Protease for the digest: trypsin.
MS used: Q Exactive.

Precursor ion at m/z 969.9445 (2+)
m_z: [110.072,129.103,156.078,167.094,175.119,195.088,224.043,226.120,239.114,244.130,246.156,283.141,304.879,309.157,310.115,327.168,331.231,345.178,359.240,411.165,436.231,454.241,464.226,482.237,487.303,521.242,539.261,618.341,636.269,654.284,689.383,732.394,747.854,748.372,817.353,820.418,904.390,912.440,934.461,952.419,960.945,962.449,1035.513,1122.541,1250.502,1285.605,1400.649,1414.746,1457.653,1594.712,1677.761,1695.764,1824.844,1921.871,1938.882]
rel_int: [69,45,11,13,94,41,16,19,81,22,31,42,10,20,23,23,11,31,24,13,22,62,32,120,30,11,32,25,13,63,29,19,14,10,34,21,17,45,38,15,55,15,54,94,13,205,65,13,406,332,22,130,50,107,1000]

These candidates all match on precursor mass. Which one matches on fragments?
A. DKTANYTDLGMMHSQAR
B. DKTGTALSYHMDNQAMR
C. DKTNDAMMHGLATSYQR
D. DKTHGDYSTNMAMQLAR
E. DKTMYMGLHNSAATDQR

D, namely DKTHGDYSTNMAMQLAR.

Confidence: 0.99
Fragment assignments:
y1	175.119
y2	246.156
y3	359.240
y4	487.303
y5	618.341
y6	689.383
y7	820.418
y8	934.461
y9	1035.513
y10	1122.541
y11	1285.605
y12	1400.649
y13	1457.653
y14	1594.712
y15	1695.764
y16++	912.440
b2	244.130
b3	345.178
b4	482.237
b5	539.261
b6	654.284
b7	817.353
b8	904.390
b11	1250.502
y15-H2O	1677.761
b2-H2O	226.120
b3-H2O	327.168
b4-H2O	464.226
b5-H2O	521.242
b6-H2O	636.269
a4	454.241
parent-H2O++	960.945
parent	1938.882
int(HG-CO)	167.094
int(HG)	195.088
int(TH)	239.114
int(HGD)	310.115
int(THGD)	411.165
H immonium	110.072